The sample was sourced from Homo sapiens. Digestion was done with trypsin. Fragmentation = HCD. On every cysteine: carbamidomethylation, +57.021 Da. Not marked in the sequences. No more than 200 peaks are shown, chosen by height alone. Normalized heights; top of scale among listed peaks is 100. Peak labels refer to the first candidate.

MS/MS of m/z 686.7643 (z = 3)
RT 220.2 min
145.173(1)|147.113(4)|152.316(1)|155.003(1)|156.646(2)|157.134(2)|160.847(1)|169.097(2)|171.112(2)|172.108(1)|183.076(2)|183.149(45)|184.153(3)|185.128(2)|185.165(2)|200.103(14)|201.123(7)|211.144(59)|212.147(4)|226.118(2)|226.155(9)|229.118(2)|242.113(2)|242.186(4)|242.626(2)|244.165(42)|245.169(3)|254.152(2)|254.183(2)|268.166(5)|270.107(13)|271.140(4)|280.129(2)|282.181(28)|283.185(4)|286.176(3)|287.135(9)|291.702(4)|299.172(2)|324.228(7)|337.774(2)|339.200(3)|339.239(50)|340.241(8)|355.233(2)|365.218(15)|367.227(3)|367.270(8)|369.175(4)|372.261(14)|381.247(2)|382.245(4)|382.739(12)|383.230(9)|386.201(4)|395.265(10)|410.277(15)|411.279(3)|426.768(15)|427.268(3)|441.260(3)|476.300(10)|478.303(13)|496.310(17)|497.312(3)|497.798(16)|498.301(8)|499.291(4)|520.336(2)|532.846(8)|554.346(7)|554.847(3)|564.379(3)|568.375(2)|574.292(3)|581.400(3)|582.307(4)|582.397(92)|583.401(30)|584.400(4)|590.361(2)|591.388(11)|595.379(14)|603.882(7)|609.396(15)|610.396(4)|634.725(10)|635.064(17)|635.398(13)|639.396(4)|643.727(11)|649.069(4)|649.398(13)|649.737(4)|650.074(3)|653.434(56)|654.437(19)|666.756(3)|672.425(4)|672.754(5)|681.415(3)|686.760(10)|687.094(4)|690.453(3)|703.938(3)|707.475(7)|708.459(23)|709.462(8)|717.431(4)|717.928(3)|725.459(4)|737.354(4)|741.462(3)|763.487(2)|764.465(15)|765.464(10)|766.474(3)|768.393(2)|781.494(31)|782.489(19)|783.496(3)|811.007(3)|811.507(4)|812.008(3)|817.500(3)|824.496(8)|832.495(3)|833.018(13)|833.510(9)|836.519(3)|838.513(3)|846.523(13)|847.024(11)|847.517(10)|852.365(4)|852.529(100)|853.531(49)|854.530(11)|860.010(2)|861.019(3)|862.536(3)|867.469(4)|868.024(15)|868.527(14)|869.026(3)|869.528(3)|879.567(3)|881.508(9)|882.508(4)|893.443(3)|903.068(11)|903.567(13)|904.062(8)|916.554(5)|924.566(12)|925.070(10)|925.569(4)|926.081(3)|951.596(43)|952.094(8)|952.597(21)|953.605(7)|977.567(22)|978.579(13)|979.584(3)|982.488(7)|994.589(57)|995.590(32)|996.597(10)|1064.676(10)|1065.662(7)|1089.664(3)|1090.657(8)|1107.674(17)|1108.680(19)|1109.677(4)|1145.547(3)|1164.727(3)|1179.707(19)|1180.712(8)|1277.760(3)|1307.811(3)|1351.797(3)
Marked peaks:
147.11  y1
157.13  internal LA-CO
169.10  internal AP
171.11  internal VA
172.11  internal AQ-CO
183.15  a2
184.15  a2 isotope
185.13  internal LA
200.10  internal AQ
201.12  internal DL-CO
211.14  b2
212.15  b2 isotope
226.16  y2-H2O
229.12  internal DL
242.19  internal LK
244.17  y2
245.17  y2 isotope
268.17  internal LAT-H2O
271.14  internal AQA
282.18  internal PLA
283.19  internal PLA isotope
286.18  internal LAT
287.14  internal K[Carbamyl]D
291.70  y5 2+
299.17  internal VAQ
324.23  b3
339.24  internal PLK
340.24  internal PLK isotope
355.23  y3-NH3
367.27  a4
372.26  y3
382.74  y7-NH3 2+
383.23  internal PLAT
386.20  internal VK[Carbamyl]D
395.27  b4
410.28  internal APLK
411.28  internal APLK isotope
426.77  y8 2+
427.27  y8 2+ isotope
476.30  y9 2+
478.30  b5-H2O
496.31  b5
497.31  b5 isotope
497.80  b9 2+
498.30  b9 2+ isotope
532.85  y10 2+
554.35  b10 2+
554.85  b10 2+ isotope
581.40  a6
582.40  y5
583.40  y5 isotope
584.40  y5 2nd isotope
590.36  y11 2+
591.39  b6-H2O
595.38  internal PLATIV
603.88  b11 2+
609.40  b6
610.40  b6 isotope
639.40  b12 2+
649.07  y18 3+
653.43  y6
654.44  y6 isotope
686.76  prec 3+
687.09  prec 3+ isotope
690.45  b7-H2O
708.46  b7
709.46  b7 isotope
764.47  y7-NH3
765.46  y7-NH3 isotope
766.47  y7-NH3 2nd isotope
781.49  y7
852.53  y8
853.53  y8 isotope
854.53  y8 2nd isotope
862.54  b8-NH3
868.02  y16 2+
868.53  y16 2+ isotope
869.03  y16 2+ 2nd isotope
869.53  y16 2+ 3rd isotope
879.57  b8
924.57  y17 2+
925.07  y17 2+ isotope
925.57  y17 2+ 2nd isotope
951.60  y9
952.60  y9 isotope
953.61  y9 2nd isotope
977.57  b9-NH3
994.59  b9
995.59  b9 isotope
996.60  b9 2nd isotope
1064.68  y10
1089.66  b10-H2O
1090.66  b10-NH3
1107.67  b10
1108.68  b10 isotope
1109.68  b10 2nd isotope
1179.71  y11
1180.71  y11 isotope
Suggested sequence: LPLATIVK[Carbamyl]DLVAQAPLKPK
Confidence: 99%
Elemental formula: C96H168N24O25; Monoisotopic mass: 2057.2612 Da; Share of listed intensity explained: 76%; Bonds covered: 17 of 18; Protein's organism: Homo sapiens; Order not shown by the fragments: P15-L16